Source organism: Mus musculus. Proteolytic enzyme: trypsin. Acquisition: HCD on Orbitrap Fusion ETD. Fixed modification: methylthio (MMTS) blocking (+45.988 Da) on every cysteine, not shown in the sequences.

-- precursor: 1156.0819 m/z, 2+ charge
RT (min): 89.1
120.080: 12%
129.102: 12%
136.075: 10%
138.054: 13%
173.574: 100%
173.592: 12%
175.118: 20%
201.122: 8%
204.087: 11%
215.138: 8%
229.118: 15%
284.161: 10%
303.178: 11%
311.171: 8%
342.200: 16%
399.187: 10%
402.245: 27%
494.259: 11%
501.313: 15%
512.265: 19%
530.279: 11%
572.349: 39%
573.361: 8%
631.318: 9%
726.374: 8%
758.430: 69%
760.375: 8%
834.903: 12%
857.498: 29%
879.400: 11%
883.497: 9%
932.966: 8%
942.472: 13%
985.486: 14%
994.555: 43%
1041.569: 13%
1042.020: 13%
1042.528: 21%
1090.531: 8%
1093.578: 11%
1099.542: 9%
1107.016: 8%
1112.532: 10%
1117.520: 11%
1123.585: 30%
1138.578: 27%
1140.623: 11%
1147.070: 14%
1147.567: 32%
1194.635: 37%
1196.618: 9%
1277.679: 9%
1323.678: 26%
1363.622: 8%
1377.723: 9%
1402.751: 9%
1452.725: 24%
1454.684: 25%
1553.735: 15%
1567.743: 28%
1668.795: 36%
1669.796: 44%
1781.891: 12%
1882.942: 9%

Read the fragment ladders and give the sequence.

The precursor appears at m/z 1156.0819 with charge 2+; its neutral mass is 2310.149 Da.

y series read C-terminus first; origin at water plus a proton (19.018):
y1 175.118: +156.100 = R
y2 303.178: +128.060 = Q
y3 402.245: +99.067 = V
y4 501.313: +99.068 = V
y5 572.349: +71.036 = A
y6 758.430: +186.081 = W
y7 857.498: +99.068 = V
y8 994.555: +137.057 = H
y9 1123.585: +129.030 = E
y10 1194.635: +71.050 = A
y11 1323.678: +129.043 = E
y12 1452.725: +129.047 = E
y13 1567.743: +115.018 = D
y14 1668.795: +101.052 = T
y15 1781.891: +113.096 = L/I
y16 1882.942: +101.051 = T
Difference between MH+ and the last y ion: 428.21 = an unread stretch

Starting from a proton (1.007), the b series reads from the N-terminus:
b2 229.118: +228.111 = a gap that may be D + L/I, or E + V, or M + P (this step gives no order)
b3 342.200: +113.082 = L/I
b5 530.279: +188.079 = a gap that may be G + M, or S + T (this step gives no order)
b? 1117.520: +587.241 = an unread stretch
b? 1553.735: +436.215 = an unread stretch

Across the two ladders, b 342.200 to the complement of y 1882.942: 87.02 = S

These steps get as far as (228.111 Da)LSTLTDEEAEHVWAVVQR, leaving the gaps open. Read L as L or I.

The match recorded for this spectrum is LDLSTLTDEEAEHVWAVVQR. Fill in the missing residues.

The gap of 228.111 is LD, calculated 228.111.
The peptide's calculated mass is 2310.149 Da.

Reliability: firm, 99%
Marked peaks: 175.12 y1 +R | 303.18 y2 +Q | 402.25 y3 +V | 501.31 y4 +V | 572.35 y5 +A | 758.43 y6 +W | 857.50 y7 +V | 994.56 y8 +H | 1123.59 y9 +E | 1194.64 y10 +A | 1323.68 y11 +E | 1452.73 y12 +E | 1567.74 y13 +D | 1668.80 y14 +T | 834.90 y14^2 | 1781.89 y15 +L | 1882.94 y16 +T | 985.49 y17^2 +S | 1042.02 y18^2 +L | 1099.54 y19^2 +D | 229.12 b2 +LD | 342.20 b3 +L | 530.28 b5 +ST | 1117.52 b10 | 1454.68 b13 +AEH | 1553.74 b14 +V | 932.97 y16-H2O^2 | 1090.53 y19-H2O^2 | 512.27 b5-H2O | 201.12 a2 | 1147.07 prec-H2O^2 | 1147.57 prec-NH3^2 | 215.14 TL internal | 1042.53 y18^2+i | 1669.80 y14+i